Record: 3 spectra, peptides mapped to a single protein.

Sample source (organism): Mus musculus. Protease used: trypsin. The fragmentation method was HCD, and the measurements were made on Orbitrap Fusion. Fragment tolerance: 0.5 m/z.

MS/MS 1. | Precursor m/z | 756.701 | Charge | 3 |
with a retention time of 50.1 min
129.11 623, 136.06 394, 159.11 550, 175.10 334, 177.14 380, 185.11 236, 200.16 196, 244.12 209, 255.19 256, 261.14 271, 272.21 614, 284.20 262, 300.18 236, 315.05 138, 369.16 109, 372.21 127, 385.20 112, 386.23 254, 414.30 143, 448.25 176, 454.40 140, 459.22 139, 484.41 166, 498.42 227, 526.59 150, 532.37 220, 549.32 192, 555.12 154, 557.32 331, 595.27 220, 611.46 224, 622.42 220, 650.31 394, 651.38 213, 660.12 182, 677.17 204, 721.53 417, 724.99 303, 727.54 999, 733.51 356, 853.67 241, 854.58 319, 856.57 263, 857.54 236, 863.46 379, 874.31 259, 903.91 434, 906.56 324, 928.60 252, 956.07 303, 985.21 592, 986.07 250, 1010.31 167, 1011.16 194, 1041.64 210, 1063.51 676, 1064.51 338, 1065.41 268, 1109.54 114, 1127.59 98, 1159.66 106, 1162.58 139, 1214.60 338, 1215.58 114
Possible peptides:
1. WLNENYTGKVPCNVTYPNR (98%)
Identified fragments: 136.06 is Y immonium, 159.11 is W immonium, 175.10 is y1, 272.21 is a2, 300.18 is b2, 369.16 is y3-NH3, 386.23 is y3, 414.30 is b3, 549.32 is y4, 650.31 is y5, 651.38 is y5 M+1, 724.99 is y13++, 863.46 is y7, 985.21 is y17++, 1041.64 is y18++, 1063.51 is y9, 1064.51 is y9 M+1, 1162.58 is y10

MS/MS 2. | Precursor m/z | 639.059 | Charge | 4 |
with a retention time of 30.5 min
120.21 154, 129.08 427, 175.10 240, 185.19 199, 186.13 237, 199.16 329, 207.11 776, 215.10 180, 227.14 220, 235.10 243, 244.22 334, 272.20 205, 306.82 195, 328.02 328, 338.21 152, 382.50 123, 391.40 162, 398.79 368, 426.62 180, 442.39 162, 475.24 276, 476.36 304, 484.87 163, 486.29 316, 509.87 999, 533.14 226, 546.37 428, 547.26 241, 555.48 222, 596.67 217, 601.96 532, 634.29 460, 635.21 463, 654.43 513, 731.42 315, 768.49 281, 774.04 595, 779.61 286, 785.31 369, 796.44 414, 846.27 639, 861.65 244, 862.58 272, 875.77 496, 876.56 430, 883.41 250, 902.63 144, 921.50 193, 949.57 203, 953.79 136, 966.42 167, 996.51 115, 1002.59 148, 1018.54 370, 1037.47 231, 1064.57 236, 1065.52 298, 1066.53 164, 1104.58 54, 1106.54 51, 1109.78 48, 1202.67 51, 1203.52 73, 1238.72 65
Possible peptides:
1. SFESVDREDHIELLSPSHHYR (99%)
Identified fragments: 120.21 is F immonium, 175.10 is y1, 207.11 is a2, 235.10 is b2, 306.82 is y4++, 338.21 is y2, 398.79 is y6++, 442.39 is y7++, 475.24 is y3, 555.48 is y9++, 601.96 is b10++, 774.04 is y19+++, 779.61 is b13++, 796.44 is y6, 883.41 is y7, 996.51 is y8, 1002.59 is y16++, 1037.47 is a9, 1065.52 is b9, 1066.53 is b9 M+1, 1109.78 is y9, 1202.67 is b10, 1238.72 is y10

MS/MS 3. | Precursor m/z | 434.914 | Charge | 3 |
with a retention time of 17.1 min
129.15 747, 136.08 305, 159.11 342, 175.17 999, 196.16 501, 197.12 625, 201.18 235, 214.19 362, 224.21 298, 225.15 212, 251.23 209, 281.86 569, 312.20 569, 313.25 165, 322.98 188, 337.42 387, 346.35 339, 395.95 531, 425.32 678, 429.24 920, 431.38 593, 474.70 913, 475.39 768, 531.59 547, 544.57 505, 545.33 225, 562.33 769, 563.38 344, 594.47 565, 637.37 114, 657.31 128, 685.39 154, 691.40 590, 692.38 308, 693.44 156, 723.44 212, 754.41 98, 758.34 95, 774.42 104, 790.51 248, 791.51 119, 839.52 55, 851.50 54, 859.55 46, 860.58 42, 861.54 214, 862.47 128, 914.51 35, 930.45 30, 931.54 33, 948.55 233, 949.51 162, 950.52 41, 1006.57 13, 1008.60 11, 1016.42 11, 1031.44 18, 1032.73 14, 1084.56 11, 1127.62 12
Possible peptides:
1. QLISAVEHLHR (99%)
Identified fragments: 175.17 is y1, 214.19 is a2, 224.21 is b2-H2O, 312.20 is y2, 346.35 is y5++, 395.95 is y6++, 425.32 is y3, 429.24 is p-H2O+++, 431.38 is y7++, 474.70 is y8++, 531.59 is y9++, 562.33 is y4, 563.38 is y4 M+1, 691.40 is y5, 692.38 is y5 M+1, 723.44 is b7-H2O, 790.51 is y6, 791.51 is y6 M+1, 861.54 is y7, 862.47 is y7 M+1, 930.45 is y8-H2O, 931.54 is y8-NH3, 948.55 is y8, 949.51 is y8 M+1

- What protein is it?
  Hormonally up-regulated neu tumor-associated kinase (Hunk, O88866).

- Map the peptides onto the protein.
  QLISAVEHLHR (169-179), WLNENYTGKVPCNVTYPNR (319-337), SFESVDREDHIELLSPSHHYR (561-581).

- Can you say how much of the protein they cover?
  Residue count: 51 covered of 714 total (7%).